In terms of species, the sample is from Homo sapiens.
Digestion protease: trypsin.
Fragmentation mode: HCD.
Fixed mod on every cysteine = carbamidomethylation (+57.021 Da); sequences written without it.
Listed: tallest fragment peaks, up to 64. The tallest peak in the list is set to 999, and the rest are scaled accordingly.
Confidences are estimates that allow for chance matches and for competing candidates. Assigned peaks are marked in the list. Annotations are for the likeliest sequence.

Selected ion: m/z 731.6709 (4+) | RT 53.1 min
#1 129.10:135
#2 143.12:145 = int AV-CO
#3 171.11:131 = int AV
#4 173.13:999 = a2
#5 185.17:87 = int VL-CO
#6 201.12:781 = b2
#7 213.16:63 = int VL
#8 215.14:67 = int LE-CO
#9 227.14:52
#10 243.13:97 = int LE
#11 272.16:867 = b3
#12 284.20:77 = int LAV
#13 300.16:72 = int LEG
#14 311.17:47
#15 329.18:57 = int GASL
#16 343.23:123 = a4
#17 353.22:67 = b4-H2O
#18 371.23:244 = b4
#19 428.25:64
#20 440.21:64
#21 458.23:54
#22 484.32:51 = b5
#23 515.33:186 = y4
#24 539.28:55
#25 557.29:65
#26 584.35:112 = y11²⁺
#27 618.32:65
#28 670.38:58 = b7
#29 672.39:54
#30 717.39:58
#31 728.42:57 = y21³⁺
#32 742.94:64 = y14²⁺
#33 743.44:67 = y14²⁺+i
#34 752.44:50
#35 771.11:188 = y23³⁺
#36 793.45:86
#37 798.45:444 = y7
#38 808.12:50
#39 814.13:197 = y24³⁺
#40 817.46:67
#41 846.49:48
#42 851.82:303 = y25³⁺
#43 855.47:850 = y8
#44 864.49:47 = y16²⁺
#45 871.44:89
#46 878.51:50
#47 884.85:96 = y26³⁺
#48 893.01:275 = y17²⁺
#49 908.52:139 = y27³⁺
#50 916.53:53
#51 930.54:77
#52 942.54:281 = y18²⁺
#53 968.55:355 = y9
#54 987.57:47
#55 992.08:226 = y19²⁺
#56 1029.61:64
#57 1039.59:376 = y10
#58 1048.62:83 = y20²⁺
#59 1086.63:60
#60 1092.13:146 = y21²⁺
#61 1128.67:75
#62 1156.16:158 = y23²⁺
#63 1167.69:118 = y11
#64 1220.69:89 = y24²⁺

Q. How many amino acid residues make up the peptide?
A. Peptide length = 29 residues.

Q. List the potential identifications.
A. SLAVLEGASLVVGKDGFIKAIGPADVIQR (confident, 99%)

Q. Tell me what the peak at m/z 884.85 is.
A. The peak at m/z 884.85 is y26³⁺: the last 26 residues (VLEGASLVVGKDGFIKAIGPADVIQR), charge 3+.